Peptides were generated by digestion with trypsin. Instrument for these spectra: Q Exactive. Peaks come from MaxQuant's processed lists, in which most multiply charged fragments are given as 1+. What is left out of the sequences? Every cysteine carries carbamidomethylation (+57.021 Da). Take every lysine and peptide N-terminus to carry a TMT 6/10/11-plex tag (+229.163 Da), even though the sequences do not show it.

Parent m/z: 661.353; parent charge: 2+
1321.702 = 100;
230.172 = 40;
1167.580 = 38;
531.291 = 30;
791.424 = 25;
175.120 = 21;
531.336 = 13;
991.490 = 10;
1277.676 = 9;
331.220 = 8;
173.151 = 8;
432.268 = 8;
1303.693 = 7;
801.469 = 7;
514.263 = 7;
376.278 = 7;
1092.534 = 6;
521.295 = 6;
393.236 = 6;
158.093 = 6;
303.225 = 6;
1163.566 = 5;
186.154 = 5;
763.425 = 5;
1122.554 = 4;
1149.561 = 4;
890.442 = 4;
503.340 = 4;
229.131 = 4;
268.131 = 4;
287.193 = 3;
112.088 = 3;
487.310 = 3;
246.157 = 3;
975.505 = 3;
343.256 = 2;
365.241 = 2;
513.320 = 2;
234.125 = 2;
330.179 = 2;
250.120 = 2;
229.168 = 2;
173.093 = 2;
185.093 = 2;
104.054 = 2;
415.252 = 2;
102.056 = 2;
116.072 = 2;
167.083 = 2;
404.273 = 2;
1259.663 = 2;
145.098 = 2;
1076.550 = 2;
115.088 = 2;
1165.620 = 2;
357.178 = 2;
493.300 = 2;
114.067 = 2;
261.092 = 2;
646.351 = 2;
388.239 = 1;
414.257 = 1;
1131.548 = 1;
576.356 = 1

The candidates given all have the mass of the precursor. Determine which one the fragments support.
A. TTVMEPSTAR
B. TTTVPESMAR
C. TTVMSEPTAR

TTVMEPSTAR, candidate A. Tally of matched b and y ions: 11 for A, 7 for B and 9 for C.

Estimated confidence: 0.99
Fragment annotation: {"175.120": "y1 +R", "246.157": "y2 +A", "531.291": "y5 +PST", "890.442": "y8 +VME", "991.490": "y9 +T", "331.220": "b1 +T", "432.268": "b2 +T", "531.336": "b3 +V", "791.424": "b5 +ME", "975.505": "b7 +PS", "1076.550": "b8 +T", "158.093": "y1-NH3", "229.131": "y2-NH3", "330.179": "y3-NH3", "514.263": "y5-NH3", "414.257": "b2-H2O", "513.320": "b3-H2O", "303.225": "a1", "404.273": "a2", "503.340": "a3", "763.425": "a5", "1321.702": "precursor", "357.178": "internal-PSTA", "102.056": "immonium E", "104.054": "immonium M", "112.088": "immonium R-NH3", "230.172": "whole tag"}